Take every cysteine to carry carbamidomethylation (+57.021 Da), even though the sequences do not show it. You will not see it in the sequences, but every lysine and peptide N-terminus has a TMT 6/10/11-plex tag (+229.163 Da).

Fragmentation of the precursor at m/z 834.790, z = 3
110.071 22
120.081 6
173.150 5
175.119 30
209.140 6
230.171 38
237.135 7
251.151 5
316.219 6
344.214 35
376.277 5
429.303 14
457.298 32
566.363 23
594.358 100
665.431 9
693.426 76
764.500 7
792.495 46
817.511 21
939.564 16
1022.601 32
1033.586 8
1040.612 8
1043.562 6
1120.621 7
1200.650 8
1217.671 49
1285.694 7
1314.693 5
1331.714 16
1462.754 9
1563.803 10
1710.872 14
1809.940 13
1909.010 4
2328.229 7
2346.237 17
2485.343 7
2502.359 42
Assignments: y1 +R = 175.119, y5 = 817.511, y7 +SE = 1033.586, y8 +S = 1120.621, y9 +P = 1217.671, y10 +N = 1331.714, y11 +M = 1462.754, y12 +T = 1563.803, y13 +F = 1710.872, y14 +V = 1809.940, y15 +V = 1909.010, b1 +N = 344.214, b2 +L = 457.298, b3 +H = 594.358, b4 +V = 693.426, b5 +V = 792.495, b6 +F = 939.564, b7 +T = 1040.612, b9 +MN = 1285.694, b17 = 2328.229, y9-NH3 = 1200.650, y10-NH3 = 1314.693, b7-H2O = 1022.601, a1 = 316.219, a2 = 429.303, a3 = 566.363, a4 = 665.431, a5 = 764.500, precursor = 2502.359, int HV-CO = 209.140, int HV = 237.135, int LH = 251.151, immonium H = 110.071, immonium F = 120.081, intact tag = 230.171
ID: NLHVVFTMNPSSEGLKDR - confident, 99%
Mods: only the fixed ones | Molecular formula: C104[13C]8H182N28[15N]2O32S | Theoretical neutral mass: 2501.3466 Da | Explained intensity: 95% | Cleavages seen: 13 of 17 | Protein match: Cytoplasmic dynein 1 heavy chain 1 (DYNC1H1, Q14204) | Position in protein: 3061-3078 | Protein's organism: Homo sapiens | Neutral mass: 2501.348 Da | Residues the ladder does not order: S12-E13, G14-D17

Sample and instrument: The sample originates from Homo sapiens. Enzyme used for proteolysis: trypsin. Instrument: Q Exactive HF-X. These are deconvoluted peaks, so an ion of higher charge, the precursor included, can appear at its 1+ m/z.